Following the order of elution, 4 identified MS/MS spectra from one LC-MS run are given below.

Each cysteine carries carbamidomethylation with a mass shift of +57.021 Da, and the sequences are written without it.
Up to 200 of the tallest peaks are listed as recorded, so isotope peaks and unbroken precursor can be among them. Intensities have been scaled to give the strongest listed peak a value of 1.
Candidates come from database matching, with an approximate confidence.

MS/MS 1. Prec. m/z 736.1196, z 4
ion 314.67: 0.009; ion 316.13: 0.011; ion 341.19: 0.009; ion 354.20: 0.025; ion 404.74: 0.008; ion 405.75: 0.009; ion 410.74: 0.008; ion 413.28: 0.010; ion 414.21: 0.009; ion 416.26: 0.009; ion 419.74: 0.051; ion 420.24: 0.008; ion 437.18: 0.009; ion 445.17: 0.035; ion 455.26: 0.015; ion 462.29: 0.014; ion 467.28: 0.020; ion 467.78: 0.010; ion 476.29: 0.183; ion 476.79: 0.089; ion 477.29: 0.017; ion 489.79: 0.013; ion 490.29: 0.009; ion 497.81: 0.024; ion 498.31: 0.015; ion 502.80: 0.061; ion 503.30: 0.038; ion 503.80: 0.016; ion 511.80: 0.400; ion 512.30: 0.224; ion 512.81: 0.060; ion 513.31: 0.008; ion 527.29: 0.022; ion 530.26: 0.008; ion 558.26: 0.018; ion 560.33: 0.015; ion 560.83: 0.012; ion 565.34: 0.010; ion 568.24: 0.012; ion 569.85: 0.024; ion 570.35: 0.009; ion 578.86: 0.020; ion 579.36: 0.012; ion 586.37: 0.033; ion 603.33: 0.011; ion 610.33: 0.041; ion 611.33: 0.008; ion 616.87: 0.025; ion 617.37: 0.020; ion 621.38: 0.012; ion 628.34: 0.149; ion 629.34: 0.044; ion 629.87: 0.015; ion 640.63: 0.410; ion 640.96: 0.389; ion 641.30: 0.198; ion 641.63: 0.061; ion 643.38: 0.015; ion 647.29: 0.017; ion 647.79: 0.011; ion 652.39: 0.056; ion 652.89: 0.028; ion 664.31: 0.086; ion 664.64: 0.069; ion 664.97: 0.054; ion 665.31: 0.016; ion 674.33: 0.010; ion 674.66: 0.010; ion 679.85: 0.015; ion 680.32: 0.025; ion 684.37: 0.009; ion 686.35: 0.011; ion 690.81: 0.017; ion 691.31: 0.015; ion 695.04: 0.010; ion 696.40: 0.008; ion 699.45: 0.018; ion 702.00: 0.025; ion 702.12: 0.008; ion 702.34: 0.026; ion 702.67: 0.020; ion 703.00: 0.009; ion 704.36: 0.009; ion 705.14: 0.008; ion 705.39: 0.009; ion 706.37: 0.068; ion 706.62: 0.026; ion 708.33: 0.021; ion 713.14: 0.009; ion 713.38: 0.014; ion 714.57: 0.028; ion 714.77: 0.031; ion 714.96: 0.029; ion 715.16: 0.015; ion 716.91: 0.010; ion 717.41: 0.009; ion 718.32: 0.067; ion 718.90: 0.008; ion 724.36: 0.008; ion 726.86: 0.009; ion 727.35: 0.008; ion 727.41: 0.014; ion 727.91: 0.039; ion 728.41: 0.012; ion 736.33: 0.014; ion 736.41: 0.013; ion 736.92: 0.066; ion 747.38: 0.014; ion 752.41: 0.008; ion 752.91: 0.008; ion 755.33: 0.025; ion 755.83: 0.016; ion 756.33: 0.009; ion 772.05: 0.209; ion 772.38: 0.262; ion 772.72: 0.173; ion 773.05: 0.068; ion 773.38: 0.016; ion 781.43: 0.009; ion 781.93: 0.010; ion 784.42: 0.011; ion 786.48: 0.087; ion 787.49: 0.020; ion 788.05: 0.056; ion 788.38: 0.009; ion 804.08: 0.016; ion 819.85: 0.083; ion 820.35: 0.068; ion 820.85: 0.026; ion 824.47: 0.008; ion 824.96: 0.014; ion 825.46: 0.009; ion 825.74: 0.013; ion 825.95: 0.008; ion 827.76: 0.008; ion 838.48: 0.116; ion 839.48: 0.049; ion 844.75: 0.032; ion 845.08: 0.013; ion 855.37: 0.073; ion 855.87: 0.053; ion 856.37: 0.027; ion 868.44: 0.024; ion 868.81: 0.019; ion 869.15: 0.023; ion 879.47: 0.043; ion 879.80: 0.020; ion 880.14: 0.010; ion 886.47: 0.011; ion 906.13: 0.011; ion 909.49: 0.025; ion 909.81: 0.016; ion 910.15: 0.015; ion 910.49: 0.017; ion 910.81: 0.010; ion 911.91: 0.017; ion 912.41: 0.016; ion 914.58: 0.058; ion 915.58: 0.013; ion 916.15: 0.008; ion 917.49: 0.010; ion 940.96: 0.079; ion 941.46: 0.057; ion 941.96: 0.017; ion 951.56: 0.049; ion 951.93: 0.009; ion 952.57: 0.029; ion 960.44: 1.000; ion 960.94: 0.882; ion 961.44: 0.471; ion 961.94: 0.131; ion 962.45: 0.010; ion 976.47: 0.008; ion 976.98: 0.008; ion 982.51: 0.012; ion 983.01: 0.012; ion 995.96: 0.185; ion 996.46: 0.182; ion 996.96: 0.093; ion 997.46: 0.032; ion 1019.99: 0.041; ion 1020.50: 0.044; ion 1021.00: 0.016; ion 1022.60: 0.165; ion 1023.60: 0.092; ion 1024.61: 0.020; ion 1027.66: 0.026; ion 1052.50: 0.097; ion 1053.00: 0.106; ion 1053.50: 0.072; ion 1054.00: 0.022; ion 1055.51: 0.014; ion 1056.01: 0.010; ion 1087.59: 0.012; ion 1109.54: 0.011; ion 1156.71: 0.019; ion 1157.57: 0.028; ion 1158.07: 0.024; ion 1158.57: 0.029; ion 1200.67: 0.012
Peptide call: RQELTPLLAPLAEESANETGMGNKEDK
P(correct): 0.90
Explained intensity: 80%
Interpreted peaks: 314.67 (b5^2); 354.20 (b6-H2O^2); 410.74 (b7-H2O^2); 414.21 (b3); 419.74 (b7^2); 420.24 (b7^2 isotope); 467.28 (b8-H2O^2); 467.78 (b8-H2O^2 isotope); 476.29 (b8^2); 476.79 (b8^2 isotope); 477.29 (b8^2 2nd isotope); 502.80 (b9-H2O^2); 503.30 (b9-H2O^2 isotope); 503.80 (b9-H2O^2 2nd isotope); 511.80 (b9^2); 512.30 (b9^2 isotope); 512.81 (b9^2 2nd isotope); 513.31 (b9^2 3rd isotope); 527.29 (b4); 560.33 (b10^2); 560.83 (b10^2 isotope); 610.33 (b5-H2O); 611.33 (b5-H2O isotope); 616.87 (b11^2); 617.37 (b11^2 isotope); 628.34 (b5); 629.34 (b5 isotope); 640.63 (y18^3); 640.96 (y18^3 isotope); 641.30 (y18^3 2nd isotope); 641.63 (y18^3 3rd isotope); 643.38 (b12-H2O^2); 647.29 (y12^2); 647.79 (y12^2 isotope); 652.39 (b12^2); 652.89 (b12^2 isotope); 664.31 (y19^3); 664.64 (y19^3 isotope); 664.97 (y19^3 2nd isotope); 665.31 (y19^3 3rd isotope); 690.81 (y13^2); 691.31 (y13^2 isotope); 702.00 (y20^3); 702.34 (y20^3 isotope); 702.67 (y20^3 2nd isotope); 703.00 (y20^3 3rd isotope); 716.91 (b13^2); 717.41 (b13^2 isotope); 755.33 (y14^2); 755.83 (y14^2 isotope); 756.33 (y14^2 2nd isotope); 772.05 (y22^3); 772.38 (y22^3 isotope); 772.72 (y22^3 2nd isotope); 773.05 (y22^3 3rd isotope); 781.43 (b14^2); 781.93 (b14^2 isotope); 819.85 (y15^2); 820.35 (y15^2 isotope); 820.85 (y15^2 2nd isotope); 838.48 (b7); 839.48 (b7 isotope); 855.37 (y16^2); 855.87 (y16^2 isotope); 856.37 (y16^2 2nd isotope); 911.91 (y17^2); 912.41 (y17^2 isotope); 917.49 (b17^2); 951.56 (b8); 951.93 (y18-NH3^2); 952.57 (b8 isotope); 960.44 (y18^2); 960.94 (y18^2 isotope); 961.44 (y18^2 2nd isotope); 961.94 (y18^2 3rd isotope); 995.96 (y19^2); 996.46 (y19^2 isotope); 996.96 (y19^2 2nd isotope); 997.46 (y19^2 3rd isotope); 1022.60 (b9); 1023.60 (b9 isotope); 1024.61 (b9 2nd isotope); 1052.50 (y20^2); 1053.00 (y20^2 isotope); 1053.50 (y20^2 2nd isotope); 1054.00 (y20^2 3rd isotope); 1157.57 (y22^2); 1158.07 (y22^2 isotope); 1158.57 (y22^2 2nd isotope)

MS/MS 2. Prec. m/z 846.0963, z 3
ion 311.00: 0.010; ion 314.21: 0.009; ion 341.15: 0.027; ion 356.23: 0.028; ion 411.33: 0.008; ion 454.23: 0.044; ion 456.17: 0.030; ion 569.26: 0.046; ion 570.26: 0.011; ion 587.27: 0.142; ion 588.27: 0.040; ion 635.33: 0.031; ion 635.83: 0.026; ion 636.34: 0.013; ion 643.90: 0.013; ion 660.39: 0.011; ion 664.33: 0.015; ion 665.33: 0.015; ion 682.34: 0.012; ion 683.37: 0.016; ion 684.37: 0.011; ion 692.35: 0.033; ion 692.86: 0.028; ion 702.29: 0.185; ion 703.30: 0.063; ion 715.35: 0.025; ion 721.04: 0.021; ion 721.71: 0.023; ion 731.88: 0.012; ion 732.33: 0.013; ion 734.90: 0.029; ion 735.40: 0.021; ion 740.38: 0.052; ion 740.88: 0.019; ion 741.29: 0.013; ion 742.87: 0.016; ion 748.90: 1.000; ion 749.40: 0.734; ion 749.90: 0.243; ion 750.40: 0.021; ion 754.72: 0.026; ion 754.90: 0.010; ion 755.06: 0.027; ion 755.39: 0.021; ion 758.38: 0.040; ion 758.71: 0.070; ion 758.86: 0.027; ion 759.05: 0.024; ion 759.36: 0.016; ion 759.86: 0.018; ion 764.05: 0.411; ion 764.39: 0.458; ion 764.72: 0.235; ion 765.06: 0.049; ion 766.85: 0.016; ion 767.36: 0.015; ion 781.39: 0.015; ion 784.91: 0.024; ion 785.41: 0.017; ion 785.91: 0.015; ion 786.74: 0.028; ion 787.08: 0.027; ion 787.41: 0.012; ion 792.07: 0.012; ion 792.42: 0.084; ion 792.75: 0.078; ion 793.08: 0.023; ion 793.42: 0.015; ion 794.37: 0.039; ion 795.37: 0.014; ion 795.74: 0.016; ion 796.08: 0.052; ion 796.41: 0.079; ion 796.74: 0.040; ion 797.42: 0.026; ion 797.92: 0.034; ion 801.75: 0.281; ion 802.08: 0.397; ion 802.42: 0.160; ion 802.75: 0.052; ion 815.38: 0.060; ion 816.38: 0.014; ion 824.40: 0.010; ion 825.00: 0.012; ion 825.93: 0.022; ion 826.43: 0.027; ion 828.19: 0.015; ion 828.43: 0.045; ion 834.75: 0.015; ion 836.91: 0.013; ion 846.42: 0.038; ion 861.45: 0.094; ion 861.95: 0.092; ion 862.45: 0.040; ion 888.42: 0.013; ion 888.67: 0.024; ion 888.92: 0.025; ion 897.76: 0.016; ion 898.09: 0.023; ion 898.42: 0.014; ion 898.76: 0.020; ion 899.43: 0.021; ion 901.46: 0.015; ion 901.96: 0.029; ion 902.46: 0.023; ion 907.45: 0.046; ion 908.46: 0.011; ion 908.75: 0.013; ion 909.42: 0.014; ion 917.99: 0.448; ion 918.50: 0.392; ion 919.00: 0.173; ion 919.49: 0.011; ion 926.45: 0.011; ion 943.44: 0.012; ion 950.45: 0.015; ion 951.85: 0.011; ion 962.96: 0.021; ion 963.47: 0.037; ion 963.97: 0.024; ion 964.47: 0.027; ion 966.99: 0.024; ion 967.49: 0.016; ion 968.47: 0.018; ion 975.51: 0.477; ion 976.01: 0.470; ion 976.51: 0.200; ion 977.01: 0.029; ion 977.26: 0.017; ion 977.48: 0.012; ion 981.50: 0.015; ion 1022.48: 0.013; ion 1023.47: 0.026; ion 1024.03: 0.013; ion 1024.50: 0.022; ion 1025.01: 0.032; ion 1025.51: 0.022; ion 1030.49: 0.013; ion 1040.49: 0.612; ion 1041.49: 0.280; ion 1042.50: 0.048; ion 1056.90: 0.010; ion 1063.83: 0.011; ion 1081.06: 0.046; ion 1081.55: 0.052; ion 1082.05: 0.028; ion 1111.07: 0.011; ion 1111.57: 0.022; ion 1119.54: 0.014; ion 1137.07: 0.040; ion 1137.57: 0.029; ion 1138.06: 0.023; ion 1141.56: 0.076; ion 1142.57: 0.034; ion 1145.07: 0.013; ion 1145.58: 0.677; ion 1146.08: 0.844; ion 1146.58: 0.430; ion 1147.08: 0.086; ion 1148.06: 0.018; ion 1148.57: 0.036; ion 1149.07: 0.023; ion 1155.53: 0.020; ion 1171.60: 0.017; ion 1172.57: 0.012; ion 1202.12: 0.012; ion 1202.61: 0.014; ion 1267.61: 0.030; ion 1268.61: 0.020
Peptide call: LQGERWEEIKNIPGALDPNEID
P(correct): 0.99
Explained intensity: 69%
Interpreted peaks: 341.15 (int(PNE)); 356.23 (int(IKN)); 454.23 (int(PNEI)); 456.17 (int(DPNE)); 569.26 (y5-H2O); 570.26 (y5-H2O isotope); 587.27 (y5); 588.27 (y5 isotope); 635.33 (b10^2); 635.83 (b10^2 isotope); 636.34 (b10^2 2nd isotope); 692.35 (b11^2); 692.86 (b11^2 isotope); 702.29 (y6); 703.30 (y6 isotope); 740.38 (b12-NH3^2); 740.88 (b12-NH3^2 isotope); 748.90 (b12^2); 749.40 (b12^2 isotope); 749.90 (b12^2 2nd isotope); 750.40 (b12^2 3rd isotope); 754.90 (y14^2); 797.42 (b13^2); 797.92 (b13^2 isotope); 815.38 (y7); 816.38 (y7 isotope); 825.93 (b14^2); 826.43 (b14^2 isotope); 861.45 (b15^2); 861.95 (b15^2 isotope); 862.45 (b15^2 2nd isotope); 899.43 (b7); 917.99 (b16^2); 918.50 (b16^2 isotope); 919.00 (b16^2 2nd isotope); 943.44 (y9); 966.99 (b17-NH3^2); 967.49 (b17-NH3^2 isotope); 968.47 (y17-NH3^2); 975.51 (b17^2); 976.01 (b17^2 isotope); 976.51 (b17^2 2nd isotope); 977.01 (b17^2 3rd isotope); 1022.48 (y10-H2O); 1024.03 (b18^2); 1040.49 (y10); 1041.49 (y10 isotope); 1042.50 (y10 2nd isotope); 1081.06 (b19^2); 1081.55 (b19^2 isotope); 1082.05 (b19^2 2nd isotope); 1137.07 (b20-NH3^2); 1137.57 (b20-NH3^2 isotope); 1138.06 (b20-NH3^2 2nd isotope); 1141.56 (b9); 1142.57 (b9 isotope); 1145.58 (b20^2); 1146.08 (b20^2 isotope); 1146.58 (b20^2 2nd isotope); 1147.08 (b20^2 3rd isotope); 1148.06 (y20^2); 1148.57 (y20^2 isotope); 1149.07 (y20^2 2nd isotope); 1202.12 (b21^2); 1202.61 (b21^2 isotope); 1267.61 (y12); 1268.61 (y12 isotope)

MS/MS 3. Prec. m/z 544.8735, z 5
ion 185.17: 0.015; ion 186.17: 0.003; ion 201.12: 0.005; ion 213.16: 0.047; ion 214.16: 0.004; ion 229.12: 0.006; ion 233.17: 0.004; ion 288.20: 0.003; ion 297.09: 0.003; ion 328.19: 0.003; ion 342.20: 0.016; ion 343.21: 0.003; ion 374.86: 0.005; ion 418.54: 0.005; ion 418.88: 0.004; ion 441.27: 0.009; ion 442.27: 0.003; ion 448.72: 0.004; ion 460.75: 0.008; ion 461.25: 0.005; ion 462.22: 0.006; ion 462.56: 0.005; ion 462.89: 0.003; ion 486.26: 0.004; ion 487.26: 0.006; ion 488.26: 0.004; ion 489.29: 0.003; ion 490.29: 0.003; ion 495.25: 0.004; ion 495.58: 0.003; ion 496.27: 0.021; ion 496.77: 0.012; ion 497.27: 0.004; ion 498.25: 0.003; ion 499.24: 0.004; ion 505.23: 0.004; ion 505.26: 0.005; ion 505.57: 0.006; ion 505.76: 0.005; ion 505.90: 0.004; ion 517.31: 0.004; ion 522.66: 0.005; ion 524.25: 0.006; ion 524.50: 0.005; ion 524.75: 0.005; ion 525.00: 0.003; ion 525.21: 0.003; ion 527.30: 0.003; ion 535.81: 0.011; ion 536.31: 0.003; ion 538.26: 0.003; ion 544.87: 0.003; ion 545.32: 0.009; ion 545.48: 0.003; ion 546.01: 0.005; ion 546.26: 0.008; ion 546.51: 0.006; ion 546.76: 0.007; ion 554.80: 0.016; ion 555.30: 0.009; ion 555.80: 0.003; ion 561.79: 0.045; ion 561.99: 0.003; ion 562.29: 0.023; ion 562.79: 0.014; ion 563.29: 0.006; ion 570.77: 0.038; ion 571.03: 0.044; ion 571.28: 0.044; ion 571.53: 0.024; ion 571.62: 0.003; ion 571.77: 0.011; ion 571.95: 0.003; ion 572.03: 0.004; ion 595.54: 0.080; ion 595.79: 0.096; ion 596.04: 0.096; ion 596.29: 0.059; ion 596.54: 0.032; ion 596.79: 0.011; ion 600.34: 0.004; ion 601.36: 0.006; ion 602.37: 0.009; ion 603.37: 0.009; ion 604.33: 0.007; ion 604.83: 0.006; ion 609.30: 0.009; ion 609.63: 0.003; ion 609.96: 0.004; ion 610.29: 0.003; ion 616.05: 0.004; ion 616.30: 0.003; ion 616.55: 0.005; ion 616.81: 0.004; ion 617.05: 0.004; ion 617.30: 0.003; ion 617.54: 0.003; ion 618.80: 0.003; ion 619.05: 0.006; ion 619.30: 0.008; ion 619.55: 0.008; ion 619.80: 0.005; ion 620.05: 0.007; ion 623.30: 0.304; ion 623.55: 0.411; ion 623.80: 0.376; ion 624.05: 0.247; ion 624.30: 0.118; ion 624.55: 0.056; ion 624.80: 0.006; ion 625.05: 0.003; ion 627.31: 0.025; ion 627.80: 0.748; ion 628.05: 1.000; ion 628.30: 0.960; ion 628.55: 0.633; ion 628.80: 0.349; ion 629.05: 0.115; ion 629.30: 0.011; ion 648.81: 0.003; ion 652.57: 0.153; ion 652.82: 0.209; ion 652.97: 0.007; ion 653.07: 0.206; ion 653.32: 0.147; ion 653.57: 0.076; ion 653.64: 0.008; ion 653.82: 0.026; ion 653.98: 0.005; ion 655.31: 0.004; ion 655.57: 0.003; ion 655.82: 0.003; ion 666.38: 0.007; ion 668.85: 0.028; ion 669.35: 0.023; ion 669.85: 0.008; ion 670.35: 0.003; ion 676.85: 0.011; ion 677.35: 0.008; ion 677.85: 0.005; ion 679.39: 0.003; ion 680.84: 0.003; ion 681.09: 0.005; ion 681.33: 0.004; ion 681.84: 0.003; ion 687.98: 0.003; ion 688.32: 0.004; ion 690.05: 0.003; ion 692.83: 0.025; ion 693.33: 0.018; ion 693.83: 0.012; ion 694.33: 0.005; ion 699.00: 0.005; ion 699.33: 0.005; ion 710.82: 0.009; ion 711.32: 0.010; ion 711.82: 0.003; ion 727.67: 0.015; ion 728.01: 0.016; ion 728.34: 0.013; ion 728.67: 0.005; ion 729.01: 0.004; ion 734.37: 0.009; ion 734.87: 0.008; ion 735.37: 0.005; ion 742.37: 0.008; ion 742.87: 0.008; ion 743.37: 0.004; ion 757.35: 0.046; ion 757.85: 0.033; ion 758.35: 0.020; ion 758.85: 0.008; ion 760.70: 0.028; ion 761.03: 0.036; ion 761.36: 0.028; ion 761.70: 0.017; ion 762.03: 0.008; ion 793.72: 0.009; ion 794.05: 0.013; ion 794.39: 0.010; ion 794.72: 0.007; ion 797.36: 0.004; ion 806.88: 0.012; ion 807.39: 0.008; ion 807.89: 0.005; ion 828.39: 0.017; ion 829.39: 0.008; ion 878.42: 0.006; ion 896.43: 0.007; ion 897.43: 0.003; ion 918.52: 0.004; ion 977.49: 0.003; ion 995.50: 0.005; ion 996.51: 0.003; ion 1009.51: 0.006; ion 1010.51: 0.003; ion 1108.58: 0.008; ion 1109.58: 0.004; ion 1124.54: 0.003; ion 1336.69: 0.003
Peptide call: IVEVVSHMNVVEMMMAMQKMRAR
P(correct): 0.90
Explained intensity: 11%
Interpreted peaks: 185.17 (a2); 186.17 (a2 isotope); 213.16 (b2); 214.16 (b2 isotope); 342.20 (b3); 343.21 (b3 isotope); 374.86 (y9^3); 418.54 (y10^3); 418.88 (y10^3 isotope); 441.27 (b4); 442.27 (b4 isotope); 460.75 (y7^2); 461.25 (y7^2 isotope); 462.22 (y11^3); 462.56 (y11^3 isotope); 462.89 (y11^3 2nd isotope); 496.27 (y8^2); 496.77 (y8^2 isotope); 497.27 (y8^2 2nd isotope); 505.23 (y12^3); 505.26 (b9^2); 505.57 (y12^3 isotope); 505.76 (b9^2 isotope); 505.90 (y12^3 2nd isotope); 538.26 (y13^3); 544.87 (prec^5); 554.80 (b10^2); 555.30 (b10^2 isotope); 555.80 (b10^2 2nd isotope); 561.79 (y9^2); 562.29 (y9^2 isotope); 562.79 (y9^2 2nd isotope); 563.29 (y9^2 3rd isotope); 604.33 (b11^2); 604.83 (b11^2 isotope); 609.30 (y15^3); 609.63 (y15^3 isotope); 609.96 (y15^3 2nd isotope); 610.29 (y15^3 3rd isotope); 618.80 (y10-NH3^2); 627.31 (y10^2); 652.97 (y16^3); 668.85 (b12^2); 669.35 (b12^2 isotope); 669.85 (b12^2 2nd isotope); 670.35 (b12^2 3rd isotope); 680.84 (prec^4); 681.09 (prec^4 isotope); 692.83 (y11^2); 693.33 (y11^2 isotope); 693.83 (y11^2 2nd isotope); 694.33 (y11^2 3rd isotope); 727.67 (y18^3); 728.01 (y18^3 isotope); 728.34 (y18^3 2nd isotope); 728.67 (y18^3 3rd isotope); 734.37 (b13^2); 734.87 (b13^2 isotope); 735.37 (b13^2 2nd isotope); 757.35 (y12^2); 757.85 (y12^2 isotope); 758.35 (y12^2 2nd isotope); 758.85 (y12^2 3rd isotope); 760.70 (y19^3); 761.03 (y19^3 isotope); 761.36 (y19^3 2nd isotope); 761.70 (y19^3 3rd isotope); 793.72 (y20^3); 794.05 (y20^3 isotope); 794.39 (y20^3 2nd isotope); 794.72 (y20^3 3rd isotope); 806.88 (y13^2); 807.39 (y13^2 isotope); 807.89 (y13^2 2nd isotope); 1009.51 (b9); 1010.51 (b9 isotope); 1108.58 (b10); 1109.58 (b10 isotope); 1336.69 (b12)

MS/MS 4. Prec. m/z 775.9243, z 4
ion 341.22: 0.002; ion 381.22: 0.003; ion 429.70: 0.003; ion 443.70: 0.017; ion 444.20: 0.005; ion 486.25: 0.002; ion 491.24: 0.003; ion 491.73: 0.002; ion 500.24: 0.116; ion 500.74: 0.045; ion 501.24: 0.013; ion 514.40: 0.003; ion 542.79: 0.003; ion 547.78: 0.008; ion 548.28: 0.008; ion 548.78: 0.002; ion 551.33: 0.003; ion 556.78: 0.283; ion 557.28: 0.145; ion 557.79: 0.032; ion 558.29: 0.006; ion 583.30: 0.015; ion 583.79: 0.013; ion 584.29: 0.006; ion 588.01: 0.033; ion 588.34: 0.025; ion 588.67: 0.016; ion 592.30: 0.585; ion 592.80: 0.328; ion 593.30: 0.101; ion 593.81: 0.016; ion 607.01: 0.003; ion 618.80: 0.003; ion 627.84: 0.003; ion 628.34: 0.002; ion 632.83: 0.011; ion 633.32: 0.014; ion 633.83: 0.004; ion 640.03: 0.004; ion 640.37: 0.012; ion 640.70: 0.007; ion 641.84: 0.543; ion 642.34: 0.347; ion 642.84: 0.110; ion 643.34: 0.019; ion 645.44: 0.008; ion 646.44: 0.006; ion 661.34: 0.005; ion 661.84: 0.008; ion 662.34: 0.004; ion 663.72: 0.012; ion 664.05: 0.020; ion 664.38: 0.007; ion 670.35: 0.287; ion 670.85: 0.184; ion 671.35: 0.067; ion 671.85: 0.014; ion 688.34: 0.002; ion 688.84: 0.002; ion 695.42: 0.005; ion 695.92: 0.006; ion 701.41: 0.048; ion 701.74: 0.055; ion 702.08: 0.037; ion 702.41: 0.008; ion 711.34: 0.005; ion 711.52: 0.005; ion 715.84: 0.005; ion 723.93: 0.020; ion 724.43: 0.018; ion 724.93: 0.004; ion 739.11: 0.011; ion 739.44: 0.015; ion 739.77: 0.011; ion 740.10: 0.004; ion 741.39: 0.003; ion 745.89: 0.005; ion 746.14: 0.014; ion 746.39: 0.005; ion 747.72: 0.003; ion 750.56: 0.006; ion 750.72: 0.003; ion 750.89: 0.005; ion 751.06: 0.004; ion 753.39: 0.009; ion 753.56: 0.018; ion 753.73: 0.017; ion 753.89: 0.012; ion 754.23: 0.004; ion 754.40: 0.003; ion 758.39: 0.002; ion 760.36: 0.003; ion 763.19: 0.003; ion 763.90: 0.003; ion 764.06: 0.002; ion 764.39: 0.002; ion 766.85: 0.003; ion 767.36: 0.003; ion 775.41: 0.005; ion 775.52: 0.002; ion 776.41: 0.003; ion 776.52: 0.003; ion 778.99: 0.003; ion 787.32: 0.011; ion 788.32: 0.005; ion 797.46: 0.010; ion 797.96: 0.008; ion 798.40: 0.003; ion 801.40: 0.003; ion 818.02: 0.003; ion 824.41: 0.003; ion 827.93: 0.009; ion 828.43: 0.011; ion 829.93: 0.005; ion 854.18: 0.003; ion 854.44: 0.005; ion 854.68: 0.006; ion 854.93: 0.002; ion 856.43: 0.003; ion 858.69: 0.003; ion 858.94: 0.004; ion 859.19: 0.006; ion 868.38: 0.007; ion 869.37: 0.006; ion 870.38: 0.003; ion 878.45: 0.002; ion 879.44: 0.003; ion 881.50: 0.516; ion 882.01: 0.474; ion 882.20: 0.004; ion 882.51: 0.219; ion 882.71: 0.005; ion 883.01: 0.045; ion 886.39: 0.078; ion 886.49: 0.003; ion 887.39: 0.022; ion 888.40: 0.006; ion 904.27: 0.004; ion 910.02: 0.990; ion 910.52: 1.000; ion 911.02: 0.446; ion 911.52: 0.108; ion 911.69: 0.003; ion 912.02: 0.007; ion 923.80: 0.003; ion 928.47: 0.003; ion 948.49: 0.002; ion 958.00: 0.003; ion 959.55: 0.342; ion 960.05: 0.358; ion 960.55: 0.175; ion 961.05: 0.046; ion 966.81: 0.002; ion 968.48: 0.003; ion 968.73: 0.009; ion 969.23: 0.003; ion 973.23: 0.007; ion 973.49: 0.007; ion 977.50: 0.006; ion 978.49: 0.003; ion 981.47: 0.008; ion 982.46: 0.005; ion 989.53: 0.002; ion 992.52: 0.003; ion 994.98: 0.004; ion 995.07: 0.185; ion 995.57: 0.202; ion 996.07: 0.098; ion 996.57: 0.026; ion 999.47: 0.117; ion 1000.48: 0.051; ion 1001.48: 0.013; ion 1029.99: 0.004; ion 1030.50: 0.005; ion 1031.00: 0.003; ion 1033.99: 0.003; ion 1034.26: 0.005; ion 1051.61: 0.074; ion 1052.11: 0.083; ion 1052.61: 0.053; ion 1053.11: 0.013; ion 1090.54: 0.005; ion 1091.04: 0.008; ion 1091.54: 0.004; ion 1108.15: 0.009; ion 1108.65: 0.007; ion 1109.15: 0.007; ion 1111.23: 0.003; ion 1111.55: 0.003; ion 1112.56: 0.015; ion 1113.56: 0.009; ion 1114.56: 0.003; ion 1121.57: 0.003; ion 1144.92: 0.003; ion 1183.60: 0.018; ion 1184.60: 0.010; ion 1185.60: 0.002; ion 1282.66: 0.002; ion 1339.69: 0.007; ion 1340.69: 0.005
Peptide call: QGTQQDEVIIAVGPAFGLAQTVNIVGLPHK
P(correct): 0.90
Explained intensity: 62%
Interpreted peaks: 341.22 (int(IAVG)); 381.22 (y3); 551.33 (y5); 588.01 (y17^3); 588.34 (y17^3 isotope); 588.67 (y17^3 2nd isotope); 607.01 (y18^3); 640.03 (y19^3); 663.72 (y20^3); 664.05 (y20^3 isotope); 664.38 (y20^3 2nd isotope); 695.42 (y13^2); 695.92 (y13^2 isotope); 701.41 (y21^3); 701.74 (y21^3 isotope); 702.08 (y21^3 2nd isotope); 702.41 (y21^3 3rd isotope); 723.93 (y14^2); 724.43 (y14^2 isotope); 724.93 (y14^2 2nd isotope); 739.11 (y22^3); 739.44 (y22^3 isotope); 739.77 (y22^3 2nd isotope); 740.10 (y22^3 3rd isotope); 787.32 (b7); 788.32 (b7 isotope); 797.46 (y15^2); 797.96 (y15^2 isotope); 868.38 (b8-H2O); 869.37 (b8-NH3); 870.38 (b8-NH3 isotope); 881.50 (y17^2); 882.01 (y17^2 isotope); 882.51 (y17^2 2nd isotope); 883.01 (y17^2 3rd isotope); 886.39 (b8); 887.39 (b8 isotope); 888.40 (b8 2nd isotope); 910.02 (y18^2); 910.52 (y18^2 isotope); 911.02 (y18^2 2nd isotope); 911.52 (y18^2 3rd isotope); 959.55 (y19^2); 960.05 (y19^2 isotope); 960.55 (y19^2 2nd isotope); 961.05 (y19^2 3rd isotope); 981.47 (b9-H2O); 982.46 (b9-NH3); 995.07 (y20^2); 995.57 (y20^2 isotope); 996.07 (y20^2 2nd isotope); 996.57 (y20^2 3rd isotope); 999.47 (b9); 1000.48 (b9 isotope); 1001.48 (b9 2nd isotope); 1051.61 (y21^2); 1052.11 (y21^2 isotope); 1052.61 (y21^2 2nd isotope); 1053.11 (y21^2 3rd isotope); 1108.15 (y22^2); 1108.65 (y22^2 isotope); 1109.15 (y22^2 2nd isotope); 1112.56 (b10); 1113.56 (b10 isotope); 1114.56 (b10 2nd isotope); 1183.60 (b11); 1184.60 (b11 isotope); 1185.60 (b11 2nd isotope); 1282.66 (b12); 1339.69 (b13); 1340.69 (b13 isotope)

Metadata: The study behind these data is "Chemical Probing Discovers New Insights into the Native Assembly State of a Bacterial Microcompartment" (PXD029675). Sampled organism(s): Salmonella enterica subsp. enterica serovar Typhimurium str. LT2. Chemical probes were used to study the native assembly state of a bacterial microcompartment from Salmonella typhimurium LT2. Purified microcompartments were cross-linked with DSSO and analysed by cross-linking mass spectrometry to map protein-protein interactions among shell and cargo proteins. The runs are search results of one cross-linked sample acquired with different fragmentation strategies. Conditions of this sample: strain: LT2; treatment: DSSO cross-linker. Protease used: trypsin. Acquisition details: instrument Orbitrap Fusion Lumos, fragmentation CID.